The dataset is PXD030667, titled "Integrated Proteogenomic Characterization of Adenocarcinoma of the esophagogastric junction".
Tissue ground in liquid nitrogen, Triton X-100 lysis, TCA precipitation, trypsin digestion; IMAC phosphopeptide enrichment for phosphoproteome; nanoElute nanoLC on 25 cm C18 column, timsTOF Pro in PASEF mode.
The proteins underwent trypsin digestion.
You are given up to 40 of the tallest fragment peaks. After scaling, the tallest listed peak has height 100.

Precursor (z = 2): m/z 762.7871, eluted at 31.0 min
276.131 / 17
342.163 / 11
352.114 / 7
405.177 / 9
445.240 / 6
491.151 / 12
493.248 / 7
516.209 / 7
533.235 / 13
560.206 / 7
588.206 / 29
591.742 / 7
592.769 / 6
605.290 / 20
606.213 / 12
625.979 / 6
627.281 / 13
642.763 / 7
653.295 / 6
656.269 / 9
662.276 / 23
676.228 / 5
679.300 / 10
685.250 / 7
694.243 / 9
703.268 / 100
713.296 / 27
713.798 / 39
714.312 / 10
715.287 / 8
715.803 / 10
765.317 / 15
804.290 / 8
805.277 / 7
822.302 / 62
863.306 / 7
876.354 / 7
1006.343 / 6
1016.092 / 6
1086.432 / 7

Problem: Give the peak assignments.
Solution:
ion	m/z
y3 +PEP	342.163
y5 +PS[Phospho]	606.213
y6 +P	703.268
y7 +C[Carbamidomethyl]	863.306
b2 +FQ	276.131
b3 +E	405.177
b4 +Q	533.235
b5 +E	662.276
b6 +C[Carbamidomethyl]	822.302
y4-H2O	491.151
y5-H2O	588.206
y6-H3PO4	605.290
y6-H2O	685.250
y7-H3PO4	765.317
b4-NH3	516.209
b6-H2O	804.290
b6-NH3	805.277
parent-H3PO4²⁺	713.798

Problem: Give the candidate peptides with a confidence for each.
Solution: FQEQEC[Carbamidomethyl]PPS[Phospho]PEP - 99%

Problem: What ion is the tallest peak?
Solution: You are looking at y6 at m/z 703.268, which corresponds to the last 6 residues (PPSPEP), charge 1+.

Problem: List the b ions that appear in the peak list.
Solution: b2, b3, b4, b5 and b6.

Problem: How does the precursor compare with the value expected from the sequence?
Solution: Error -2.8 ppm vs. calculated m/z 762.7893.

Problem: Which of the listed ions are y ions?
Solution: y3, y5, y6 and y7.